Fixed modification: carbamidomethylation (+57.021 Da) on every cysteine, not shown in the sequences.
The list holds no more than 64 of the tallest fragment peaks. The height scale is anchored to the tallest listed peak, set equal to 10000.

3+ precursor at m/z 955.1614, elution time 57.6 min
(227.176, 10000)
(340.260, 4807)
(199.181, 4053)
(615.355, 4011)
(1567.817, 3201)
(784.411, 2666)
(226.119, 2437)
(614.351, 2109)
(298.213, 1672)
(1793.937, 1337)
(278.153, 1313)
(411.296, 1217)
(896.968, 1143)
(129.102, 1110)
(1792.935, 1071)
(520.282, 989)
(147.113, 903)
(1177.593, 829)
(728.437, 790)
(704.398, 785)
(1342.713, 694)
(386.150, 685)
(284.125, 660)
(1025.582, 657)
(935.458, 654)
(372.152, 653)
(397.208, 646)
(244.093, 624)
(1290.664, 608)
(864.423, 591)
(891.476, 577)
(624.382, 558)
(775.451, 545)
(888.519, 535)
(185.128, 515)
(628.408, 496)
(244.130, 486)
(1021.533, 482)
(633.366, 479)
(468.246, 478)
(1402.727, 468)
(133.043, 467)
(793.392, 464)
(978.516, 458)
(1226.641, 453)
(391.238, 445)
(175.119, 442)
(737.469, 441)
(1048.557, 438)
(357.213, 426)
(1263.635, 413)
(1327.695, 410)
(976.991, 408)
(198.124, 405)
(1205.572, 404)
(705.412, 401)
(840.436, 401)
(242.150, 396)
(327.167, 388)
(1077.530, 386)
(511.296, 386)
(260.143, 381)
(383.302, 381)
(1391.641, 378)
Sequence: LLLIAGNESCPQPQTSEHLAAIEIMK, 98%
Modifications: only the fixed ones
Elemental formula: C124H207N33O40S2
Theoretical neutral mass: 2862.4620 Da
Precursor mass error: +0.1 ppm
Share of listed intensity explained: 74%
Order not fixed by the main ion series: I4-S9, P11-Q12, P13-Q14, T15-E17, L19-A20
Peak annotations:
* 129.102 = y1-H2O
* 133.043 = immonium C(cam)
* 147.113 = y1
* 185.128 = int(IA)
* 198.124 = int(PQ-CO)
* 199.181 = a2
* 226.119 = int(PQ)
* 227.176 = b2
* 242.150 = int(IAG)
* 244.093 = int(NE)
* 260.143 = y2-H2O
* 278.153 = y2
* 298.213 = int(LIA)
* 327.167 = int(PQT)
* 340.260 = b3
* 372.152 = int(AGNE)
* 386.150 = int(CPQ)
* 391.238 = y3
* 411.296 = int(LLIA)
* 520.282 = y4
* 615.355 = y5-H2O
* 633.366 = y5
* 704.398 = y6
* 784.411 = y14^2
* 888.519 = y8
* 896.968 = y16^2
* 976.991 = y17^2
* 1025.582 = y9
* 1342.713 = y12
* 1567.817 = y14
* 1792.935 = y16
* 1793.937 = y16 isotope

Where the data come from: This sample is of Homo sapiens origin. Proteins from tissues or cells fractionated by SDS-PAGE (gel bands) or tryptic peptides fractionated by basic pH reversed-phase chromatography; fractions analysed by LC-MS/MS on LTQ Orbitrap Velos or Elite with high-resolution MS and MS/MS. Sample conditions: clinical group: histologically normal; time: adult; material: monocytes; extract: basic reversed-phase peptide fractionation; method: basic reversed-phase fractionation, LTQ Orbitrap Elite; fraction: 02. Fragmentation by HCD.